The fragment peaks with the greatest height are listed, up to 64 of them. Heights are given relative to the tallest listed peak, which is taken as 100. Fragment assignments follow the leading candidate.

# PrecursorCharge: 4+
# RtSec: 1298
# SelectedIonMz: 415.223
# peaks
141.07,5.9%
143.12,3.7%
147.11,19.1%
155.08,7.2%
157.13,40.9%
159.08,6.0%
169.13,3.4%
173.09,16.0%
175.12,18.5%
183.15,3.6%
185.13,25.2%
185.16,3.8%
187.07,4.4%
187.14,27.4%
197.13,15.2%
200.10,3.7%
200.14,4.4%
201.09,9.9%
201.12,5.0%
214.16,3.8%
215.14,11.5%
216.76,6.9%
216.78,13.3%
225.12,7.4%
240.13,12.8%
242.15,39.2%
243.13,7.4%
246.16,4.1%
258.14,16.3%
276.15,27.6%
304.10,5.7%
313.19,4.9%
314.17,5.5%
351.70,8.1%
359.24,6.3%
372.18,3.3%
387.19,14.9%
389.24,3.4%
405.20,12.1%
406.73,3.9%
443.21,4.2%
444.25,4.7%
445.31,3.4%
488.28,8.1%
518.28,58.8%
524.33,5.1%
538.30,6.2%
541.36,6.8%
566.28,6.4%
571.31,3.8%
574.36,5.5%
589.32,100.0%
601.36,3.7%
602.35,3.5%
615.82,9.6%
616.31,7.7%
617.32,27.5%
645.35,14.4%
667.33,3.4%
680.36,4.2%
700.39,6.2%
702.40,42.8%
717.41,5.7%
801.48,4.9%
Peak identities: 175.12 [y1 +R]; 541.36 [y4 +PIR]; 444.25 [y7++ +NTM]; 566.28 [y9++ +ED]; 615.82 [y10++ +V]; 443.21 [b8++]; 524.33 [y4-NH3]; 143.12 [a2]
Suggested sequence: LGEKVEDNTMPIRR (confidence 90%)
Chemical formula: C69H120N22O23S
Protein's organism: Bos taurus
Order not shown by the fragments: L1-K4, E6-D7, T9-M10, P11-R13
Apparently also in the isolation window: AELQQVEGLKK, charge 3, m/z 414.91; its peaks: 147.11 [y1]; 201.09 [b2]; 314.17 [b3]; 445.31 [y4]; 574.36 [y5]; 801.48 [y7]

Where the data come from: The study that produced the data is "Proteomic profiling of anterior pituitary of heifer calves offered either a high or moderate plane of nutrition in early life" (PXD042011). Organism: Bos taurus. The sample: material: anterior pituitary; time: 21 weeks of age. The digestion used trypsin. Note that the data were acquired on Q Exactive HF with HCD fragmentation.